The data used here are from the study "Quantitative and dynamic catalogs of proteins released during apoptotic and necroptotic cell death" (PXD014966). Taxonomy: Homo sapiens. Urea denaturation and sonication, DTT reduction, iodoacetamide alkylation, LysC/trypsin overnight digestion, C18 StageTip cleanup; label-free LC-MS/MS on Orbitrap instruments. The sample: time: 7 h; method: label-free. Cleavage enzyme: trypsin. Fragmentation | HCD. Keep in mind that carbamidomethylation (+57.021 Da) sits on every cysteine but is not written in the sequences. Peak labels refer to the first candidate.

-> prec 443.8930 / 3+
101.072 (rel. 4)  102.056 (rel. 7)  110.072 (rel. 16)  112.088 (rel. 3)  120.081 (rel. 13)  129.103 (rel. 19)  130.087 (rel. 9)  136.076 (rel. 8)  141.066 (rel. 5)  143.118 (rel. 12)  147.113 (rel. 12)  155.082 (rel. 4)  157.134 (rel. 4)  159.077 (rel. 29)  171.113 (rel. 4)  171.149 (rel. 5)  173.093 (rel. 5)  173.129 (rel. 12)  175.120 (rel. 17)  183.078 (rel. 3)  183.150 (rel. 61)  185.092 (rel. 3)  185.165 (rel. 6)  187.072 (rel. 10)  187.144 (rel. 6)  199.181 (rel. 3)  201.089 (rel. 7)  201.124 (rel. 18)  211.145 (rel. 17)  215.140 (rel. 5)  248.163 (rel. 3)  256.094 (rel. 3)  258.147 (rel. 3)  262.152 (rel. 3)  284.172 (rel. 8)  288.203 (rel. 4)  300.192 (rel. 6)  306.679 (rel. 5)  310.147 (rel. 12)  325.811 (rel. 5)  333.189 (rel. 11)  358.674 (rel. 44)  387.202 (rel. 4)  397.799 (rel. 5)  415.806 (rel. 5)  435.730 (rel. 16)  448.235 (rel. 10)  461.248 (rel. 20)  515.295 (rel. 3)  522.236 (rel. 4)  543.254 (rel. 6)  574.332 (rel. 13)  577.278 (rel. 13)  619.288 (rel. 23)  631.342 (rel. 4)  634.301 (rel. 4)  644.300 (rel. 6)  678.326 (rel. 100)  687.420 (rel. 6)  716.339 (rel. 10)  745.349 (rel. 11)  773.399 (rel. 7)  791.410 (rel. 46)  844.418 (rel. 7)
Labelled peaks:
y1 147.113
y2 284.172
y5 543.254
y6 644.300
y7 745.349
y8 844.418
b2 187.072
y1-H2O 129.103
y1-NH3 130.087
b3-H2O 256.094
a2 159.077
imm H 110.072
Leading candidate: DASLVVTTSGDHK
Confidence: almost certain
Also possible: nothing close
PTMs: none | Precursor error: -0.0 ppm | Intensity explained: 18% | Backbone bonds with an ion: 7 of 12 | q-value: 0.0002 | From protein: Angio-associated migratory cell protein (AAMP, Q13685) | Organism: Homo sapiens | Observed mass: 1328.657 Da | Order not fixed by the main ion series: D1-A2, S3-V5, S9-D11
Probably co-isolated: EALLQASR (2+, m/z 444.25): y1 175.120, b2 201.089, y2 262.152, y3 333.189, y4 461.248, y5 574.332, y6 687.420